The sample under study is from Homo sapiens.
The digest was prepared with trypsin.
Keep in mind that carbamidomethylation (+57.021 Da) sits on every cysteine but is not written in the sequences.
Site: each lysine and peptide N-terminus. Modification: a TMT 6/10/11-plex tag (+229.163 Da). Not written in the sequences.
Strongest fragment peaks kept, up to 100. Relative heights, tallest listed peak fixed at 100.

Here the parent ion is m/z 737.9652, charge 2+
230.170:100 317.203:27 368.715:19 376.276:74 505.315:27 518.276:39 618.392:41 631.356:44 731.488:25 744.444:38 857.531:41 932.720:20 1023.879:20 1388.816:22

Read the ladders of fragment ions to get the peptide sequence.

A precursor at m/z 737.9652 with charge 2+ means a neutral mass of 1473.916 Da.

Here is the y series, read from the C-terminus and starting from water plus a proton (19.018):
y1 376.276: +357.258 = K(+229.16)
y2 505.315: +129.039 = E
y3 618.392: +113.077 = L/I
y4 731.488: +113.096 = L/I
From: last y ion; to: whole peptide (MH+); difference: 743.44 = a gap (residues unknown)

In the b series, reading runs from the N-terminus and begins at a proton (1.007):
b1 317.203: +316.196 = S with the terminal +229.16
b3 518.276: +201.073 = maybe N + S; order not shown
b4 631.356: +113.080 = L/I
b5 744.444: +113.088 = L/I
b6 857.531: +113.087 = L/I
Last b ion to whole peptide (MH+, less water): 599.38 = a gap (residues unknown)

These steps get as far as S[201.073]LLLLEK, leaving the gaps open. Leu and Ile weigh the same, so both are written L.

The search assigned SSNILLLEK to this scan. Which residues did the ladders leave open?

SN accounts for the 201.073 gap (calc. 201.075).
The whole peptide comes to 1473.917 Da, against 1473.916 measured.

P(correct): 0.99
Explained peaks: 376.276 [y1]; 505.315 [y2]; 618.392 [y3]; 731.488 [y4]; 317.203 [b1]; 518.276 [b3]; 631.356 [b4]; 744.444 [b5]; 857.531 [b6]; 230.170 [whole tag]